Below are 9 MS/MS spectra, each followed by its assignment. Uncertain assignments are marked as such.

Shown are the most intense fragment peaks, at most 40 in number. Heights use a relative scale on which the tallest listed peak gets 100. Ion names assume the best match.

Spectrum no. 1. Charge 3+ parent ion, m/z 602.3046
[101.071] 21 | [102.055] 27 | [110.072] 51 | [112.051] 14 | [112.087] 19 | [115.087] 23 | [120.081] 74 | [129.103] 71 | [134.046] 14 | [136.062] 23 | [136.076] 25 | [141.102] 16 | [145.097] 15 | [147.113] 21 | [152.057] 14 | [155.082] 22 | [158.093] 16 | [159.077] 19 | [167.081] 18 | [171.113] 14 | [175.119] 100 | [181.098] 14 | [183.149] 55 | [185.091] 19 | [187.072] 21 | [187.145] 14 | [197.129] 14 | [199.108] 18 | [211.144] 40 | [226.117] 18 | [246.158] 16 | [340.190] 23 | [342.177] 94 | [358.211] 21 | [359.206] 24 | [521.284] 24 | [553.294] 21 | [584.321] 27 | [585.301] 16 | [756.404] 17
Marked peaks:
y1 +K	147.113
y3 +PN	358.211
y1-H2O	129.103
b5-H2O	521.284
Q immonium	101.071
R-NH3 immonium	112.087
Likeliest peptide: (-17.03)-QGRTLVQDVAS(+79.97)TKPNK (speculative, 25%) / (-17.03)-QGRT(+79.97)LVQDVASTKPNK (speculative, 20%) / (-17.03)-QGRTLVQDVAST(+79.97)KPNK (speculative, 15%)
The site of the modification is ambiguous.

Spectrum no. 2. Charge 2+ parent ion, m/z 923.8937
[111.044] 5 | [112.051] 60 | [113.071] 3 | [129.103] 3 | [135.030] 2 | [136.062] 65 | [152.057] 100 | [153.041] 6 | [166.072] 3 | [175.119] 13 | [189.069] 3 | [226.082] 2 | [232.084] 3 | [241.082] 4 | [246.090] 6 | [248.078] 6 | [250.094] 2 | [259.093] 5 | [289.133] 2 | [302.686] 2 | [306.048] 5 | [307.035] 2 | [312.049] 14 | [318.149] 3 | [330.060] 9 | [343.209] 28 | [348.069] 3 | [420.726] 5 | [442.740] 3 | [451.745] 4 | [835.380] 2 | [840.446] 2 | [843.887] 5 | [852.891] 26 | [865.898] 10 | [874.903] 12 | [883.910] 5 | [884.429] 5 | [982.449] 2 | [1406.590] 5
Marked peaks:
y1 +R	175.119
y3 +PA	343.209
y9	982.449
b2 +GM	189.069
b3 +G	246.090
y9-H3PO4²⁺	442.740
b16-H3PO4	1406.590
parent-H3PO4²⁺	874.903
Likeliest peptide: GMGATSASSDGSGRTT(+79.97)PAR (fair, 70%) / GMGATSASSDGS(+79.97)GRTTPAR (speculative, 10%) / GMGATSASSDGSGRT(+79.97)TPAR (speculative, 10%)
The site of the modification is ambiguous.
Protein: Actin-related protein 2/3 complex subunit 5 (NCU03438, Q1K5B4)

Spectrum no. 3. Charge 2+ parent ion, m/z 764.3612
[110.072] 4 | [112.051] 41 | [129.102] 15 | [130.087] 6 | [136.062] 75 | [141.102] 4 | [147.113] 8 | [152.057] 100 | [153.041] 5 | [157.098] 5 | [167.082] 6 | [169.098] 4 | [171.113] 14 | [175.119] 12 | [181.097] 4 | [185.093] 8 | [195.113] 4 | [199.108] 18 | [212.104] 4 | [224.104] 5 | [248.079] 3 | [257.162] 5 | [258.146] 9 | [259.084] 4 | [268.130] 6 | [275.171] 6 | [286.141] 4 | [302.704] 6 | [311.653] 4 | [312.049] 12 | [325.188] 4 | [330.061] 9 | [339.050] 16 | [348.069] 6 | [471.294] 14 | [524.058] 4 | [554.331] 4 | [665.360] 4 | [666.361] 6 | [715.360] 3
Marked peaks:
y1 +K	147.113
y2 +Q	275.171
y4 +PV	471.294
b2 +TP	199.108
b3 +S	286.141
y1-H2O	129.102
y1-NH3	130.087
y2-H2O	257.162
y5-H3PO4	554.331
b2-H2O	181.097
b3-H2O	268.130
a2	171.113
a3	258.146
PVQ internal	325.188
Likeliest peptide: TPSPTTYQT(+79.97)PVQK (fair, 80%) / TPSPTT(+79.97)YQTPVQK (speculative, 5%)
The site of the modification is ambiguous.
Protein: Coronin (crn, Q7RXM4)

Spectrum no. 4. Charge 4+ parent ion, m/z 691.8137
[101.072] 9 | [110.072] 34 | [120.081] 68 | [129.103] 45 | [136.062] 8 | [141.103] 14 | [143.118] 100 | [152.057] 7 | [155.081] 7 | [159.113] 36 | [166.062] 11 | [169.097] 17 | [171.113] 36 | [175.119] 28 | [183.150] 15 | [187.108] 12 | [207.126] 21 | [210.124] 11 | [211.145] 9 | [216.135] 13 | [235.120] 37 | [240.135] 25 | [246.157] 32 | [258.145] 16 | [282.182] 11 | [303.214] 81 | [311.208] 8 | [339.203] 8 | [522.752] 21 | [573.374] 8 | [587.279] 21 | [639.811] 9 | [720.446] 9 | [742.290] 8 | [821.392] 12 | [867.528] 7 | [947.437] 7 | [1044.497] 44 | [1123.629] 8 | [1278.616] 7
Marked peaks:
y1 +R	175.119
y2 +K	303.214
y8	947.437
y9 +P	1044.497
y9²⁺	522.752
y11 +PH	1278.616
y11²⁺	639.811
b2 +GL	171.113
b3 +S	258.145
b3-H2O	240.135
b4-H2O	339.203
a2	143.118
PG internal	155.081
SV-CO internal	159.113
SV-H2O internal	169.097
SV internal	187.108
PH-CO internal	207.126
SK internal	216.135
PH internal	235.120
Q immonium	101.072
H immonium	110.072
F immonium	120.081
Likeliest peptide: GLSVFSKQS(+79.97)EDEVPHPGVEDEDKR (tentative, 50%) / GLSVFS(+79.97)KQSEDEVPHPGVEDEDKR (tentative, 40%)
The site of the modification is ambiguous.
Protein: Phospholipid-transporting ATPase (NCU07443, Q7SF11)

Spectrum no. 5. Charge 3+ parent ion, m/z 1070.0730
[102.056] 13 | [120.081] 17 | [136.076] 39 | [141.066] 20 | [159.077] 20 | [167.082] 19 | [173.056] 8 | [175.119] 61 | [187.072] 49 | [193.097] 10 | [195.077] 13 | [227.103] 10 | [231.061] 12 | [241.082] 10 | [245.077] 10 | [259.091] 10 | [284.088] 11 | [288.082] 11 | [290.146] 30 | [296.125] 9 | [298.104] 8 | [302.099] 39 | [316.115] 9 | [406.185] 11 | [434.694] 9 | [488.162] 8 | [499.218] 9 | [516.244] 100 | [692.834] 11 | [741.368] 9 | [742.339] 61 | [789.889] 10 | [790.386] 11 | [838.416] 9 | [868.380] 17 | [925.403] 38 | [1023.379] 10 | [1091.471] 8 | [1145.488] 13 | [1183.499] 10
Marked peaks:
y1 +R	175.119
y2 +D	290.146
y4 +PE	516.244
y6 +PE	742.339
y9 +GGS(+79.97)	1023.379
b2 +AD	187.072
b3 +D	302.099
b5 +GE	488.162
y4-NH3	499.218
y7-H3PO4²⁺	406.185
y8-H3PO4	868.380
y8-H3PO4²⁺	434.694
y9-H3PO4	925.403
y11-H3PO4	1145.488
b3-H2O	284.088
a2	159.077
DG internal	173.056
PE internal	227.103
DD internal	231.061
EE-H2O internal	241.082
DE internal	245.077
EE internal	259.091
DDG internal	288.082
GEE-H2O internal	298.104
GEE internal	316.115
E immonium	102.056
F immonium	120.081
Y immonium	136.076
Likeliest peptide: ADDGEEEGEERLEFDDEGYGGS(+79.97)PEPEDR (good, 90%)
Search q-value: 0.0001
Protein: DNA-directed RNA polymerase subunit (NCU01638, F5HFM2)
Residues whose order the peaks leave open: A1-D2, G4-E5, E6-Y19, G20-S22, P23-E24, P25-E26

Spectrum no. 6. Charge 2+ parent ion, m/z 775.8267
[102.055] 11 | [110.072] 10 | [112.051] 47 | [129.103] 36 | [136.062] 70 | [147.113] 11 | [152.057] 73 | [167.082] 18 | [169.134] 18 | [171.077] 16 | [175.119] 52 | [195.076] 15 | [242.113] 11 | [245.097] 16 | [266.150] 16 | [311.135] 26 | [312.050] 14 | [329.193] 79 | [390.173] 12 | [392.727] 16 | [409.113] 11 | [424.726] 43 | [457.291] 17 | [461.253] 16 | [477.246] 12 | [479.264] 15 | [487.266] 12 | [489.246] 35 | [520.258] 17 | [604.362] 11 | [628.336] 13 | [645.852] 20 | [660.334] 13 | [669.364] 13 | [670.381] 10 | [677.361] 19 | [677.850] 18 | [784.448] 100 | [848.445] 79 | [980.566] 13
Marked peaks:
y1 +R	175.119
y3 +PG	329.193
y4 +K	457.291
y5 +F	604.362
y7 +PM(+15.99)	848.445
y7²⁺	424.726
y7-CH4SO	784.448
y7-CH4SO²⁺	392.727
y9-CH4SO	980.566
b2-H3PO4	171.077
b3-H3PO4	242.113
b4-H3PO4	409.113
PM(+15.99)FK internal	520.258
Likeliest peptide: S(+79.97)TAS(+79.97)PVPM(+15.99)FKPGR (tentative, 50%) / ST(+79.97)AS(+79.97)PVPM(+15.99)FKPGR (tentative, 50%)
The site of the modification is ambiguous.
Protein: Bromo domain-containing protein (NCU02078, Q7SEY6)

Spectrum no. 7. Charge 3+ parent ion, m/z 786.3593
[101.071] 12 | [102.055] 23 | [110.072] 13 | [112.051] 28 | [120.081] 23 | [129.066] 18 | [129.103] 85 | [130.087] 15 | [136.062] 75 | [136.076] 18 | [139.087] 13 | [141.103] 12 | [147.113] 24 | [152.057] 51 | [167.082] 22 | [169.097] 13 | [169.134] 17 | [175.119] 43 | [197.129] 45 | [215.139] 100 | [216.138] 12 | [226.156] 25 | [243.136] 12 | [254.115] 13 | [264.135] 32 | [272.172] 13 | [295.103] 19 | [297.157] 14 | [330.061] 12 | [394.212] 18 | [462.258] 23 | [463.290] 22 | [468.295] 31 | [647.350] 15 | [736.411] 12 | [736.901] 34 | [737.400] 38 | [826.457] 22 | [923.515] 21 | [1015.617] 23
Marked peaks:
y1 +K	147.113
y4 +TSK	463.290
y9	1015.617
y13²⁺	737.400
b2 +EI	243.136
y1-H2O	129.103
y1-NH3	130.087
a1	102.055
a2	215.139
Likeliest peptide: EITS(+79.97)EDEEEEAPKLVDTSKK (tentative, 60%) / EIT(+79.97)SEDEEEEAPKLVDTSKK (speculative, 30%)
The site of the modification is ambiguous.
Protein: FK506-binding protein 4 (fkr-4, Q7SCN0)

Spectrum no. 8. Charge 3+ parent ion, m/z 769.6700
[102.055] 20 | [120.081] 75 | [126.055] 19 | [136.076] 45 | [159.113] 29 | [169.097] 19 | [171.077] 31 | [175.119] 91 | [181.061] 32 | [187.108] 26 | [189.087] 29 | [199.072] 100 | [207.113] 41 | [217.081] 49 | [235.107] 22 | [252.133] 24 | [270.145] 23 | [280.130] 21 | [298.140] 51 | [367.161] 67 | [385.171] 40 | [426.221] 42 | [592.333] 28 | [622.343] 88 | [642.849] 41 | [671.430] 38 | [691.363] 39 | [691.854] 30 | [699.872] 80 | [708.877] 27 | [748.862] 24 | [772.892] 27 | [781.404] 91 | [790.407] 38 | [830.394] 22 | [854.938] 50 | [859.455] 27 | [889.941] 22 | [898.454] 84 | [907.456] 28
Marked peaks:
y1 +R	175.119
y4 +GGH	426.221
y6 +PV	622.343
y7-H3PO4	691.363
y9-H3PO4	859.455
y14-H3PO4²⁺	708.877
y14-H2O²⁺	748.862
y15-H3PO4²⁺	790.407
y15-H2O²⁺	830.394
y17-H3PO4²⁺	907.456
b2-H3PO4	199.072
b3-H3PO4	298.140
b4-H3PO4	385.171
a1	102.055
VS-CO internal	159.113
PA internal	169.097
VS internal	187.108
SF-CO internal	207.113
SF internal	235.107
F immonium	120.081
Y immonium	136.076
Likeliest peptide: ES(+79.97)VSFYNTVSRPAS(+79.97)PVGGHR (fair, 75%) / ESVS(+79.97)FYNTVSRPAS(+79.97)PVGGHR (speculative, 15%)
The site of the modification is ambiguous.
Protein: Glutamate 5-kinase (pro-4, Q7RYM2)

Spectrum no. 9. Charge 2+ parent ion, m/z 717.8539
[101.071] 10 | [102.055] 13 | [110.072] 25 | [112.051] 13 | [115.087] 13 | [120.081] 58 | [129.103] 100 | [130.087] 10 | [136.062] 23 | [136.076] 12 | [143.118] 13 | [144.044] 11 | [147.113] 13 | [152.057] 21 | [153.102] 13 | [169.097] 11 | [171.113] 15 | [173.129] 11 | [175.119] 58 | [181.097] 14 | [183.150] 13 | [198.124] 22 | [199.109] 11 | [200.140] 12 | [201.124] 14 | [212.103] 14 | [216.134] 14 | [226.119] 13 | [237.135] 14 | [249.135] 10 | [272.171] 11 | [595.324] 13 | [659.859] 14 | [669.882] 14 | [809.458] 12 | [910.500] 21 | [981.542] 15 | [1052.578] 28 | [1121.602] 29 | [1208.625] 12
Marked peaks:
y1 +R	175.119
y5	595.324
y7 +TL	809.458
y8 +T	910.500
y9 +A	981.542
y10 +A	1052.578
b2 +KS	216.134
y11-H3PO4	1121.602
y12-H3PO4	1208.625
b2-H2O	198.124
b2-NH3	199.109
F immonium	120.081
Likeliest peptide: KSS(+79.97)AATTLFSSVR (firm, 98%)
Protein: Inheritance of peroxisomes protein 1 (NCU02359, Q7S4W7)
Residues whose order the peaks leave open: K1-S2, T7-L8, F9-V12

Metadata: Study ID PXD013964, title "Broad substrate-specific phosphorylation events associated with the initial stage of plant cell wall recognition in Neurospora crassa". Species: Neurospora crassa. Digestion was done with trypsin. The mass spectrometer was Q Exactive.